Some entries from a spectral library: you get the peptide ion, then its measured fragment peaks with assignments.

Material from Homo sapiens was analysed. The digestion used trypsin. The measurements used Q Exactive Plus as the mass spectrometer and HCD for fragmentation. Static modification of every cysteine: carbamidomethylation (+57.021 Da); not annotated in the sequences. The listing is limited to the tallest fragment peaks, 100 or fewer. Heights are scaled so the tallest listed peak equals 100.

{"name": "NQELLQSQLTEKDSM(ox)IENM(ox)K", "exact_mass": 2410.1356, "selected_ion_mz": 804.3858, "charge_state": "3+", "MZ": [243.109, 132.077, 372.150, 226.082, 129.102, 272.171, 136.076, 147.113, 765.350, 907.423, 355.123, 931.960, 175.119, 485.233, 756.345, 120.081, 564.275, 110.071, 843.394, 130.098, 408.190, 963.952, 1021.015, 811.388, 866.907, 101.071, 343.161, 242.150, 988.507, 209.056, 935.410, 831.489, 1053.026, 215.140, 243.134, 294.147, 898.913, 130.087, 875.414, 216.097, 468.204, 1020.522, 1044.506, 214.119, 338.097, 349.184, 104.053, 149.074, 115.050, 1085.018, 102.055, 907.912, 1145.550, 1293.606, 908.442, 787.391, 644.295, 198.088, 786.405, 572.310, 258.109, 802.392, 537.238, 875.928, 999.433, 884.396, 760.362, 1063.505, 451.186, 650.321, 450.200, 329.183, 471.246, 820.389, 129.066, 980.501, 337.115, 260.108, 344.195, 344.159, 381.178, 1255.651, 248.161, 858.405, 265.120, 473.236, 440.216, 457.244, 1144.554, 783.358, 733.372, 758.411, 360.225, 423.189, 806.408, 899.942, 834.912, 1357.600, 230.151, 923.458], "rel_int": [100.0, 73.1, 62.7, 61.0, 59.0, 49.1, 42.0, 35.3, 29.6, 29.6, 29.5, 25.9, 25.6, 25.2, 23.6, 23.4, 23.0, 22.5, 22.2, 21.1, 21.1, 21.0, 20.8, 20.5, 19.7, 19.3, 19.3, 19.2, 19.2, 17.7, 17.7, 17.7, 17.4, 17.4, 16.9, 16.4, 16.1, 16.1, 16.0, 15.6, 15.2, 15.2, 15.0, 14.9, 14.7, 14.4, 14.0, 13.9, 13.5, 13.1, 13.1, 13.0, 12.9, 12.5, 12.5, 12.5, 12.4, 12.3, 12.0, 12.0, 11.8, 11.7, 11.4, 10.9, 10.7, 10.7, 10.6, 10.5, 10.4, 10.4, 10.2, 10.1, 10.1, 10.1, 10.0, 10.0, 9.7, 9.6, 9.6, 9.5, 9.5, 9.4, 9.3, 9.3, 9.3, 9.2, 9.2, 9.2, 9.1, 9.0, 9.0, 8.9, 8.8, 8.8, 8.7, 8.6, 8.4, 8.4, 8.4, 8.4], "ion": ["b2", "", "b3", "b2-NH3", "y1-H2O", "", "", "y1", "", "y15²⁺", "b3-NH3", "y16-CH4SO²⁺", "", "b4", "", "", "", "", "y14²⁺", "", "y3", "y16²⁺", "y17²⁺ isotope", "y14-CH4SO²⁺", "", "Q immonium", "", "", "y17-CH4SO²⁺", "", "y8-CH4SO", "", "y18-CH4SO²⁺", "", "", "y2", "y15-NH3²⁺", "y1-NH3", "", "", "b4-NH3", "y17²⁺", "", "", "", "", "M immonium", "", "", "y18²⁺", "E immonium", "", "", "y11-CH4SO", "", "", "", "", "", "", "", "", "y4", "", "", "y7", "", "y9-CH4SO", "", "y5", "", "internal LQS", "", "y7-CH4SO", "", "", "", "", "y3-CH4SO", "a3", "", "", "", "", "", "y4-CH4SO", "", "a4", "", "", "", "", "", "", "", "", "", "y11", "y2-CH4SO", "b8-H2O"]}
Conf.: 99%

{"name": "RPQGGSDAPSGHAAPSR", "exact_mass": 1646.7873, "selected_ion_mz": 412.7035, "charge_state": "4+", "MZ": [440.224, 698.320, 501.277, 254.161, 359.203, 430.240, 391.698, 319.672, 110.071, 782.390, 680.309, 348.182, 293.819, 175.119, 496.262, 695.358, 379.172, 382.221, 681.303, 475.742, 225.608, 351.177, 439.240, 450.209, 195.087, 638.337, 583.294, 195.113, 282.119, 422.213, 879.442, 431.229, 626.336, 330.663, 342.176, 521.245, 261.127, 157.097, 129.102, 382.692, 468.268, 769.359, 191.613, 272.171, 159.076, 396.690, 185.091, 609.307, 209.103, 101.071, 424.190, 203.066, 167.093, 112.087, 751.346, 190.088, 349.664, 115.087, 264.108, 180.105, 353.153, 555.304, 169.061, 237.135, 269.640, 299.099, 304.666, 565.285, 364.207, 387.682, 533.255, 157.061, 115.050, 266.125, 248.635, 176.092, 236.150, 157.108, 224.103, 242.077, 325.164, 141.102, 247.129, 340.658, 141.066, 145.061, 211.610, 663.285, 162.102, 792.371, 262.151, 169.097, 493.251, 431.719, 427.157, 566.279, 310.113, 158.092, 524.249, 604.799], "rel_int": [100.0, 93.4, 78.9, 75.7, 48.8, 44.6, 40.7, 36.6, 31.9, 30.7, 24.8, 22.2, 21.0, 20.7, 19.4, 17.9, 16.8, 16.5, 15.7, 14.0, 13.3, 12.6, 12.3, 11.9, 11.1, 10.9, 9.7, 9.6, 9.3, 9.2, 9.0, 8.8, 8.8, 8.5, 8.5, 8.3, 8.2, 8.2, 7.9, 7.6, 7.4, 7.1, 6.5, 6.5, 6.4, 6.4, 6.4, 6.3, 6.1, 6.1, 6.0, 6.0, 5.8, 5.6, 5.5, 5.3, 5.0, 4.9, 4.9, 4.9, 4.8, 4.8, 4.7, 4.6, 4.6, 4.5, 4.5, 4.4, 4.3, 4.3, 4.2, 4.0, 3.9, 3.9, 3.9, 3.9, 3.9, 3.8, 3.8, 3.8, 3.7, 3.7, 3.7, 3.7, 3.6, 3.4, 3.4, 3.3, 3.3, 3.2, 3.2, 3.2, 3.0, 2.9, 2.9, 2.9, 2.8, 2.8, 2.8, 2.7], "ion": ["y9²⁺", "b7", "y5", "b2", "y3", "y4", "y8²⁺", "y6²⁺", "H immonium", "y8", "b7-H2O", "y7²⁺", "y9³⁺", "y1", "b5", "y7", "internal PSGH", "b3", "", "y10²⁺", "", "", "b4", "internal PSGHA", "internal GH", "y6", "b6", "", "internal SGH", "b4-NH3", "y9", "", "", "", "y3-NH3", "internal PSGHAA", "", "internal PS-CO", "", "y8-H2O²⁺", "a5", "b8", "b3²⁺", "", "", "", "internal PS", "", "internal HA", "Q immonium", "", "internal SD", "internal GH-CO", "R-NH3 immonium", "b8-H2O", "", "b7²⁺", "", "internal SGH-H2O", "y3²⁺", "", "", "", "b2-NH3", "", "", "", "b6-H2O", "b3-H2O", "", "y11²⁺", "", "internal GG", "internal GHA", "b5²⁺", "", "b2-H2O", "y1-H2O", "", "", "", "internal AP-CO", "", "b7-H2O²⁺", "", "internal GS", "b4-NH3²⁺", "", "", "", "y2", "internal AP", "", "", "", "", "", "y1-NH3", "y11-H2O²⁺", ""]}
Conf.: 99%

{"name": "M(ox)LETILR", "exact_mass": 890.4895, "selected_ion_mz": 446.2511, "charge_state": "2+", "MZ": [631.376, 754.443, 233.131, 215.139, 502.333, 175.119, 608.351, 169.133, 243.133, 288.202, 414.252, 377.726, 744.460, 197.128, 129.102, 286.139, 401.286, 613.365, 511.298, 374.239, 235.119, 147.113, 575.350, 120.081, 102.055, 261.126, 173.128, 709.395, 130.086, 326.170, 271.176, 201.123, 141.102, 349.160, 462.245, 357.212, 688.434, 136.075, 187.107, 390.168, 225.123, 171.112, 110.071, 252.108, 437.738, 158.092, 203.066, 397.171, 405.246, 488.318, 304.678, 443.216, 351.167, 130.032, 272.125, 364.149, 641.359, 187.144, 298.176, 373.171, 808.465, 157.060, 244.133, 155.117, 308.161, 183.113, 516.313, 175.071, 355.160, 124.112, 720.361, 298.138, 404.731, 143.118, 112.087, 736.434, 365.192, 556.301, 393.186, 590.341, 260.197, 434.250, 368.900, 691.390, 229.118, 157.133, 467.247, 148.042, 344.179, 150.091, 116.071, 563.292, 316.149, 173.055, 336.156, 115.086, 690.380, 591.327, 170.117, 923.484], "rel_int": [100.0, 84.1, 75.0, 72.8, 61.7, 53.1, 49.0, 47.6, 30.3, 29.8, 28.5, 26.8, 26.6, 25.7, 23.7, 23.0, 21.1, 19.6, 19.3, 19.1, 19.1, 18.3, 17.4, 16.4, 15.4, 14.7, 14.7, 14.6, 13.0, 13.0, 12.7, 12.5, 11.6, 11.3, 10.9, 10.7, 10.4, 9.6, 9.5, 8.7, 8.6, 8.1, 7.9, 7.7, 7.3, 7.3, 7.2, 7.2, 7.1, 7.0, 6.7, 6.2, 5.9, 5.9, 5.7, 5.7, 5.6, 5.5, 5.5, 5.2, 5.2, 5.2, 5.0, 4.9, 4.9, 4.8, 4.8, 4.7, 4.6, 4.6, 4.5, 4.5, 4.4, 4.4, 4.4, 4.3, 4.2, 4.2, 4.1, 4.0, 3.9, 3.8, 3.8, 3.8, 3.7, 3.7, 3.7, 3.7, 3.6, 3.6, 3.5, 3.5, 3.5, 3.5, 3.5, 3.4, 3.4, 3.3, 3.3, 3.2], "ion": ["y5", "", "a2", "", "y4", "y1", "", "", "", "y2", "precursor-CH4SO²⁺", "", "y6", "b2-CH4SO", "", "", "y3", "y5-H2O", "", "", "", "", "", "", "E immonium", "b2", "", "", "", "b3-CH4SO", "y2-NH3", "", "", "", "", "", "", "", "", "b3", "", "", "", "", "precursor-NH3²⁺", "y1-NH3", "", "", "", "", "", "", "", "", "", "", "", "", "", "", "", "", "", "", "", "", "", "", "", "", "", "", "", "", "R-NH3 immonium", "", "", "", "", "", "", "", "", "", "", "", "", "", "internal LET", "", "", "", "", "", "", "", "", "", "", ""]}
Conf.: 99%

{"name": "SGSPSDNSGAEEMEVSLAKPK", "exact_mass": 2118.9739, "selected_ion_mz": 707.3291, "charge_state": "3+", "MZ": [129.102, 643.413, 244.165, 698.316, 102.055, 746.341, 617.299, 269.128, 145.061, 742.481, 169.134, 110.072, 197.128, 871.526, 104.053, 554.785, 906.468, 208.108, 797.379, 488.256, 200.139, 225.098, 175.119, 443.300, 372.261, 859.433, 232.093, 908.450, 887.327, 185.092, 556.384, 232.140, 1002.563, 945.456, 261.090, 181.097, 136.076, 147.113, 360.198, 910.464, 1188.529, 201.124, 1042.461, 226.155, 944.950, 209.092, 914.430, 199.108, 1216.449, 1007.518, 896.425, 157.097, 187.072, 186.087, 947.936, 300.119, 173.071, 522.305, 337.151, 426.164, 276.166, 297.121, 1011.511, 1131.610, 414.162, 117.066, 758.296, 837.407, 277.086, 956.355, 553.312, 204.098, 630.308, 1044.538, 487.182, 1108.573, 612.219, 354.178, 668.340, 1147.418, 728.334, 1260.652, 167.081, 130.086, 296.197, 338.134, 241.134, 259.095, 406.126, 756.327, 1018.373, 171.113, 674.798, 690.319, 229.118, 280.104, 180.113, 241.081, 197.103, 1152.461], "rel_int": [100.0, 87.8, 68.1, 65.0, 61.3, 57.3, 56.4, 54.7, 49.7, 47.6, 45.6, 39.7, 39.3, 38.4, 38.0, 36.9, 36.1, 35.3, 30.6, 29.0, 28.3, 27.3, 26.8, 26.3, 25.6, 23.1, 22.1, 21.6, 21.4, 21.0, 20.8, 20.5, 20.1, 19.7, 19.7, 19.6, 18.7, 18.6, 17.7, 17.4, 16.6, 16.4, 15.9, 15.5, 15.1, 15.0, 14.6, 14.6, 14.5, 13.3, 13.2, 13.1, 13.1, 13.0, 12.8, 12.6, 12.2, 12.1, 12.0, 11.9, 11.7, 11.6, 11.5, 11.4, 11.4, 11.3, 11.2, 11.2, 10.7, 10.7, 10.5, 10.5, 10.3, 10.2, 10.1, 10.1, 9.9, 9.9, 9.8, 9.7, 9.6, 9.5, 9.4, 9.3, 9.3, 9.2, 9.0, 8.9, 8.9, 8.9, 8.8, 8.8, 8.5, 8.5, 8.5, 8.5, 8.4, 8.3, 8.3, 8.3], "ion": ["y1-H2O", "y6", "y2", "", "E immonium", "", "", "", "b2", "y7", "", "", "", "y8", "M immonium", "", "", "", "", "", "", "", "", "y4", "y3", "", "b3", "", "", "", "y5", "", "y9", "y18²⁺ isotope", "", "", "", "y1", "", "", "", "", "", "y2-H2O", "y18²⁺", "", "", "", "", "", "y17²⁺", "", "", "", "", "internal PSD", "", "", "", "", "", "", "", "y10", "internal PSDN", "a2", "", "", "", "", "", "a3", "y18³⁺", "", "", "", "", "", "", "", "", "y11", "", "y1-NH3", "", "", "", "", "", "", "", "", "", "", "", "", "", "", "", ""]}
Conf.: 99%

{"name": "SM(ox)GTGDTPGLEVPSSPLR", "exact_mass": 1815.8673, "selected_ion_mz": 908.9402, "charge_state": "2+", "MZ": [1151.641, 656.372, 494.260, 301.187, 294.180, 302.169, 405.211, 284.160, 397.247, 597.323, 201.123, 423.222, 468.281, 175.119, 129.102, 755.441, 708.391, 486.292, 136.076, 147.112, 173.128, 884.483, 615.336, 579.312, 607.345, 1252.687, 890.500, 235.074, 120.081, 1258.674, 986.563, 745.415, 215.139, 100.946, 873.483, 154.050, 415.262, 484.238, 201.087, 1424.725, 1144.612, 314.171, 1143.573, 1057.599, 504.278, 843.382, 355.199, 744.392, 204.135, 1054.604, 543.218, 502.250, 648.225, 385.253, 187.144, 845.390, 335.135, 632.343, 587.344, 171.076, 466.228, 630.214, 373.207, 100.941, 584.229, 130.086, 496.280, 687.372, 1425.757, 1582.813, 444.155, 1337.644, 576.319, 369.249, 666.240, 432.171, 957.485, 631.308, 393.143, 353.146, 276.171, 762.399, 450.272, 286.177, 1072.498, 213.087, 639.344, 216.098, 602.239, 458.298, 159.076, 1071.495, 1256.642, 414.272, 101.058, 413.202, 542.254, 1387.702, 669.325, 547.182], "rel_int": [100.0, 85.9, 64.0, 60.8, 45.2, 40.0, 36.2, 31.3, 31.0, 30.5, 27.6, 26.9, 25.7, 24.1, 23.6, 23.5, 21.3, 20.6, 20.4, 19.6, 19.0, 18.9, 18.8, 17.3, 16.9, 16.0, 14.6, 14.6, 14.4, 14.2, 14.0, 13.7, 13.6, 13.5, 13.5, 13.0, 13.0, 13.0, 12.2, 12.2, 11.5, 11.5, 11.5, 11.3, 10.6, 10.3, 10.2, 10.0, 9.9, 9.9, 9.8, 9.7, 9.5, 9.4, 9.0, 8.8, 8.8, 8.7, 8.7, 8.7, 8.6, 8.0, 8.0, 7.7, 7.7, 7.7, 7.5, 7.3, 7.2, 7.1, 7.0, 7.0, 7.0, 7.0, 7.0, 6.9, 6.8, 6.8, 6.8, 6.7, 6.7, 6.5, 6.5, 6.3, 6.2, 6.1, 6.1, 6.1, 5.9, 5.9, 5.9, 5.9, 5.7, 5.7, 5.6, 5.5, 5.5, 5.5, 5.5, 5.4], "ion": ["y11", "y6", "", "", "", "", "", "internal VPS", "", "", "", "", "", "y1", "", "y7", "", "", "", "", "", "y8", "", "", "", "y12", "", "b2", "", "", "", "", "", "", "", "", "", "", "", "y14", "", "", "", "", "", "", "", "", "", "", "", "", "b7-H2O", "y3", "", "", "", "", "", "b2-CH4SO", "", "", "", "", "", "", "", "", "", "y16", "", "", "y11²⁺", "", "b7", "", "", "", "b4", "", "", "", "", "", "", "", "y6-NH3", "internal GTG", "b7-CH4SO", "", "", "", "", "", "", "internal EVPS", "", "", "", "b6-H2O"]}
Conf.: 99%